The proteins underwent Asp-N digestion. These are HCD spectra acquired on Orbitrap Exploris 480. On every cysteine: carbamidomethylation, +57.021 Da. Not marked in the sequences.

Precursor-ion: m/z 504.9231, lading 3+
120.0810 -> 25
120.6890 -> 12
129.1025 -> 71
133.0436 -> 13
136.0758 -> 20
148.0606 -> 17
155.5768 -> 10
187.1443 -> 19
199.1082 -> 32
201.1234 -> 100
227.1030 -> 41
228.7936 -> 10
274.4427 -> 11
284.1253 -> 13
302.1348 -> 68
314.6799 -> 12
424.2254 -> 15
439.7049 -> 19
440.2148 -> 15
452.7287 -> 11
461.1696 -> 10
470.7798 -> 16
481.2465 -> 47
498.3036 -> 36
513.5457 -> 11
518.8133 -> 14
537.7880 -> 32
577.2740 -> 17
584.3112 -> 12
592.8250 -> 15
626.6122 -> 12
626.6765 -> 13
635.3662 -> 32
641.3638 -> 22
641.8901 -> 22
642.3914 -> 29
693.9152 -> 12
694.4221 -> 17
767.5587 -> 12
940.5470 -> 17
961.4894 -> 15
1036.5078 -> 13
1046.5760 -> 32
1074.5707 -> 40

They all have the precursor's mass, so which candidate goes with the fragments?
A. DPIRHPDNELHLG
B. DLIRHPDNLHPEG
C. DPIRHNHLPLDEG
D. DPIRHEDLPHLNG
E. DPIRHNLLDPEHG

Chosen: B (DLIRHPDNLHPEG). How many b and y ions does each candidate match? 0 for A, 9 for B, 0 for C, 0 for D and 2 for E.

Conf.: very strong
Marked peaks: int PE-28 (199.1082), a2 (201.1234), int PE (227.1030), y3-18 (284.1253), y3 (302.1348), b7(2+) (424.2254), y8(2+) (439.7049), int PDNL (440.2148), b8(2+) (481.2465), b4 (498.3036), b9(2+) (537.7880), y10-18(2+) (577.2740), b5 (635.3662), b8 (961.4894), a9 (1046.5760), b9 (1074.5707)